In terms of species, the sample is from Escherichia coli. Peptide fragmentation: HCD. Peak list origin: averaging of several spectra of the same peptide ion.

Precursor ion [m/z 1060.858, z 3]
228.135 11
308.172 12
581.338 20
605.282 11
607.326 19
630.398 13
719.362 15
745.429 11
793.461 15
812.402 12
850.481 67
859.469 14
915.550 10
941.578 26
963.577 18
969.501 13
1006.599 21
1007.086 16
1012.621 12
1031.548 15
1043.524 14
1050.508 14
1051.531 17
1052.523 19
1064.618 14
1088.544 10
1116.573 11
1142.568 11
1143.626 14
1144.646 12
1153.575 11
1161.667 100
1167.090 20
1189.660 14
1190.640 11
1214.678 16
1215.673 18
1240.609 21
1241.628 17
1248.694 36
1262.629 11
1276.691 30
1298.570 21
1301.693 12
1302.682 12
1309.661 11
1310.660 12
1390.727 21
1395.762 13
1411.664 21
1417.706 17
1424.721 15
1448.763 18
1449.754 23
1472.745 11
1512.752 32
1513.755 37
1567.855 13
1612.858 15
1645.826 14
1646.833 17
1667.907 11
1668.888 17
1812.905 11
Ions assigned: 630.398 [y6]; 793.461 [y7 +Y]; 850.481 [y8 +G]; 963.577 [y9 +L]; 1064.618 [y10 +T]; 1161.667 [y11 +P]; 581.338 [y11++]; 1248.694 [y12 +S]; 1395.762 [y13 +F]; 1668.888 [y16 +S(fo)GT]; 1309.661 [y25++]; 1298.570 [b12]; 1411.664 [b13 +I]; 1144.646 [y11-NH3]
Top hit: FTDAQGNQHEGIITS(fo)GTFSPTLGYSIALAR
Confidence in the match: about even, 60%
Lower-ranked matches: FTDAQGNQHEGIITSGT(fo)FSPTLGYSIALAR [less likely, 20%]; FTDAQGNQHEGIIT(fo)SGTFSPTLGYSIALAR [less likely, 5%]
Positional isomers that this scan does not fully resolve.
From protein: Aminomethyltransferase (gcvT, P27248); Taxon: Escherichia coli